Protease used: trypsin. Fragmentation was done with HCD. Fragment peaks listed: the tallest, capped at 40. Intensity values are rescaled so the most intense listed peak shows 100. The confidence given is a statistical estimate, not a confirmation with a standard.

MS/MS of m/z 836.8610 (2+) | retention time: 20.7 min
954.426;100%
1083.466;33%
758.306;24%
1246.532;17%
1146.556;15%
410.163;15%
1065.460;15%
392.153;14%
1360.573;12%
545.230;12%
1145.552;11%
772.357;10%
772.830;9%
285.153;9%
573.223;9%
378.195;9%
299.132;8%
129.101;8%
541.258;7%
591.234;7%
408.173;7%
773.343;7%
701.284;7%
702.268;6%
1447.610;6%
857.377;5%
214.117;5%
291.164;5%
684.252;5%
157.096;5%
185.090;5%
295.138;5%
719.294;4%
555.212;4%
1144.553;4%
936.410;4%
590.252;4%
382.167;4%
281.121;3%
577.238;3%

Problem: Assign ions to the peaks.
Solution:
* 954.426 = y9
* 1083.466 = y10
* 758.306 = y7
* 1246.532 = y11
* 410.163 = b5-17
* 1065.460 = y10-18
* 1360.573 = y12
* 772.830 = y14^2
* 573.223 = b6-17
* 378.195 = y4
* 299.132 = PSN internal
* 129.101 = y1-18
* 541.258 = y5
* 591.234 = PSNYE internal
* 701.284 = y6
* 702.268 = b7-17
* 1447.610 = y13
* 857.377 = y8
* 291.164 = y3
* 157.096 = VG internal
* 185.090 = PS internal
* 295.138 = b4-18
* 719.294 = b7
* 936.410 = y9-18
* 590.252 = b6
* 281.121 = PSN-18 internal
* 577.238 = PVGC(cam)Y internal

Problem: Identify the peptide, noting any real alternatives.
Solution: AGPSNYEPVGC(cam)YSSGK
Est. probability: 90%

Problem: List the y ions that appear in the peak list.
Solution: y3, y4, y5, y6, y7, y8, y9, y10, y11, y12, y13 and y14.

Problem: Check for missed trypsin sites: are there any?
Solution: There are none.

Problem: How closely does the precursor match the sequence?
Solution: Calculated m/z 836.8672 implies an error of -7.4 ppm.

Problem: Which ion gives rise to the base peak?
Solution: The annotation at m/z 954.426 is y9, which stands for the last 9 residues (PVGCYSSGK), charge 1+.